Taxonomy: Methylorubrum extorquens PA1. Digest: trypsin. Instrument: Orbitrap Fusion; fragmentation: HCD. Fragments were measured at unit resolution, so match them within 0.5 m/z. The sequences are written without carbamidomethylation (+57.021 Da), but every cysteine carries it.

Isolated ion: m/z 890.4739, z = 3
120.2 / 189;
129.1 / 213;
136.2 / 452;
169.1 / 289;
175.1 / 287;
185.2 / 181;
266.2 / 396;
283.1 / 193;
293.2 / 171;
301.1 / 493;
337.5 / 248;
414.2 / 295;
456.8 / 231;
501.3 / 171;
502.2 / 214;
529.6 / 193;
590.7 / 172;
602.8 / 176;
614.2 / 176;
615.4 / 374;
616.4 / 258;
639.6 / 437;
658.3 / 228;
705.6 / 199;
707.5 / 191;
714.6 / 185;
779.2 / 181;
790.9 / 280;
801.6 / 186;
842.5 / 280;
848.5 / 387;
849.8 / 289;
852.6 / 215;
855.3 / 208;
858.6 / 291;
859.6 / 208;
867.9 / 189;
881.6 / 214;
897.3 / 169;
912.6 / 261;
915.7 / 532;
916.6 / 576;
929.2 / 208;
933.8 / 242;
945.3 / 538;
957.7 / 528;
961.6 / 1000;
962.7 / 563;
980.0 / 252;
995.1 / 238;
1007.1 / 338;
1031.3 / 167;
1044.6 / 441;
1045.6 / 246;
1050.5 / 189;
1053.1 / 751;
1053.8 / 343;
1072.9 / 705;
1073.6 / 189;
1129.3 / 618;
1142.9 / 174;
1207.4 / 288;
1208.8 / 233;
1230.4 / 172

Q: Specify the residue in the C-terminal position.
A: Arginine, symbol R.

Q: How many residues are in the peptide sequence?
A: It has 26 residues.

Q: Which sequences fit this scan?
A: IVAEHGVAAIPVSAFYEGGSVNNLVR
Estimated confidence: 99%

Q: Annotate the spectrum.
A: [(175.1, "y1"), (501.3, "y4"), (615.4, "y5"), (801.6, "y7"), (858.6, "y8"), (915.7, "y9"), (1044.6, "y10"), (855.3, "y16 2+"), (1129.3, "y22 2+"), (848.5, "b9"), (961.6, "b10"), (658.3, "b14 2+"), (266.2, "b3-H2O"), (185.2, "a2"), (120.2, "immonium F"), (136.2, "immonium Y"), (962.7, "b10 iso1"), (1045.6, "y10 iso1")]